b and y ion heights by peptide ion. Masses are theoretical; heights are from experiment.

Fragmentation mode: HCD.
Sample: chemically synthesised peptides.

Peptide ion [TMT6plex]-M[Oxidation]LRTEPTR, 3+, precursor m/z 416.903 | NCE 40
175.119 999 y1
187.113 30 y3²⁺
276.167 70 y2
373.219 629 y3
374.223 100 b4²⁺
377.206 80 b1
380.209 80 y6²⁺
436.751 180 y7²⁺
490.290 30 b2
502.262 180 y4
603.310 180 y5

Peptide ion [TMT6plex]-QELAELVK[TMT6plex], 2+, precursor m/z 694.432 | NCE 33
358.229 609 b1
376.276 999 y1
475.344 440 y2
487.271 739 b2
588.428 410 y3
600.355 470 b3
671.393 390 b4
717.471 300 y4
788.508 420 y5
800.435 460 b5
901.592 260 y6
913.519 350 b6
1012.588 280 b7
1030.635 240 y7

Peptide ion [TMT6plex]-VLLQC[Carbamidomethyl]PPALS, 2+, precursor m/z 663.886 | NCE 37
219.134 130 y2
329.239 260 b1
387.224 100 y4
442.323 509 b2
484.277 529 y5
555.407 659 b3
683.465 999 b4
843.496 999 b5
1108.639 40 b8

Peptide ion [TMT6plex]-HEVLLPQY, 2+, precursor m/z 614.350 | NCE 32
182.081 20 y1
310.140 60 y2
354.716 110 b4²⁺
367.229 40 b1
407.193 480 y3
411.258 40 b5²⁺
459.784 20 b6²⁺
496.272 160 b2
520.277 30 y4
595.340 370 b3
708.424 999 b4
821.508 959 b5
1046.620 20 b7

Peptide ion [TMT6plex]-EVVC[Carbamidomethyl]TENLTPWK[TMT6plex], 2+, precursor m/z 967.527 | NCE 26
359.213 200 b1
376.276 280 y1
458.281 240 b2
557.350 280 b3
659.408 999 y3
717.380 110 b4
760.456 240 y4
818.428 90 b5
873.540 80 y5
947.471 160 b6
987.582 150 y6
1061.513 130 b7
1116.625 80 y7
1174.598 210 b8
1217.673 90 y8
1275.645 579 b9
1377.703 190 y9
1476.772 130 y10
1575.840 50 y11

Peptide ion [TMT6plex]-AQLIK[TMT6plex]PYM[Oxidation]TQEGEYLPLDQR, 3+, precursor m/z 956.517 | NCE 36
175.119 80 y1
301.207 100 b1
303.178 999 y2
418.204 20 y3
429.266 140 b2
506.850 330 b5²⁺
542.350 170 b3
555.376 10 b6²⁺
628.341 180 y5
636.908 120 b7²⁺
655.434 170 b4
710.425 30 b8²⁺
741.425 50 y6
760.949 10 b9²⁺
824.978 30 b10²⁺
889.500 40 b11²⁺
904.489 90 y7
918.010 20 b12²⁺
982.532 100 b13²⁺
1012.692 130 b5
1033.531 20 y8
1064.063 90 b14²⁺
1090.553 130 y9
1107.059 20 y16²⁺
1120.605 40 b15²⁺
1219.595 70 y10
1283.187 30 b18²⁺
1284.172 10 y19²⁺
1347.654 70 y11
1448.702 50 y12
1855.853 10 y15

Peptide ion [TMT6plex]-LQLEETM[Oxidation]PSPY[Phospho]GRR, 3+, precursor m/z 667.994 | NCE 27
175.119 110 y1
343.254 60 b1
364.666 230 y5²⁺
388.242 30 y3
408.182 30 y6²⁺
456.708 999 y7²⁺
471.313 140 b2
530.226 170 y8²⁺
580.750 240 y9²⁺
584.397 190 b3
645.271 100 y10²⁺
713.440 350 b4
728.324 549 y5
815.356 90 y6
842.482 330 b5
912.409 809 y7
914.431 190 b13²⁺
943.530 200 b6
1090.565 200 b7

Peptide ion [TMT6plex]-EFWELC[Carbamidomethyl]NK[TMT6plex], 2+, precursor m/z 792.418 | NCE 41
359.213 999 b1
376.276 280 y1
490.319 180 y2
506.281 659 b2
650.349 240 y3
692.361 280 b3
763.433 200 y4
821.403 559 b4
892.476 100 y5
934.487 110 b5
1078.555 60 y6
1094.518 50 b6
1225.624 40 y7

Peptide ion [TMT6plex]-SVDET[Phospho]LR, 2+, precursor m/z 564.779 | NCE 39
175.119 869 y1
288.203 470 y2
317.202 160 b1
416.271 140 b2
531.298 999 b3
660.340 240 b4